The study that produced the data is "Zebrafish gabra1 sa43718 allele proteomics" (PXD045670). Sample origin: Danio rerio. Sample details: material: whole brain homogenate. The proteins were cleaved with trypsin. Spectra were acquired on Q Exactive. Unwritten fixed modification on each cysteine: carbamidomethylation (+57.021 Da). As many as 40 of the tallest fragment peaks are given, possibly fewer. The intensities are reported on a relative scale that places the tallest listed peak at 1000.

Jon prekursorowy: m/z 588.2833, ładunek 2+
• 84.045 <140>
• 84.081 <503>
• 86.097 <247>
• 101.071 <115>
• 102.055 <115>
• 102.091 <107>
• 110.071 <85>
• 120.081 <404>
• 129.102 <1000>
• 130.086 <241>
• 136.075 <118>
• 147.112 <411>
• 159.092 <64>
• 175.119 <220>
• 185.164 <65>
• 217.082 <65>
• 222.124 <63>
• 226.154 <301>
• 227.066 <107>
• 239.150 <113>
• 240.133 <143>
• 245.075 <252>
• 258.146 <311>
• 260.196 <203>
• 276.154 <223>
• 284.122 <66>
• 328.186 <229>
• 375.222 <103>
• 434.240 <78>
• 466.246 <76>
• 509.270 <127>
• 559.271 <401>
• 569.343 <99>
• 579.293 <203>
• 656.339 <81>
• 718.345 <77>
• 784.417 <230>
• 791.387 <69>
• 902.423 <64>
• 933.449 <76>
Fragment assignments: 147.11 = y1, 276.15 = y2, 559.27 = y5, 784.42 = y7, 466.25 = y8(2+), 245.08 = b2, 129.10 = y1-18, 130.09 = y1-17, 258.15 = y2-18, 227.07 = b2-18, 102.06 = a1, 217.08 = a2, 284.12 = int(PAD), 509.27 = int(PKPAD), 84.05 = imm E-18, 84.08 = imm K-17, 120.08 = imm F
Matches:
1. EDFPKPADEK (99%)
PTMs: none; Calculated monoisotopic mass: 1174.5506 Da; Error: +1.2 ppm; Share of listed intensity explained: 62%; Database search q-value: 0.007; Protein match: Neurofilament medium chain a (nefma, F1QCR7); Position in protein: 728-737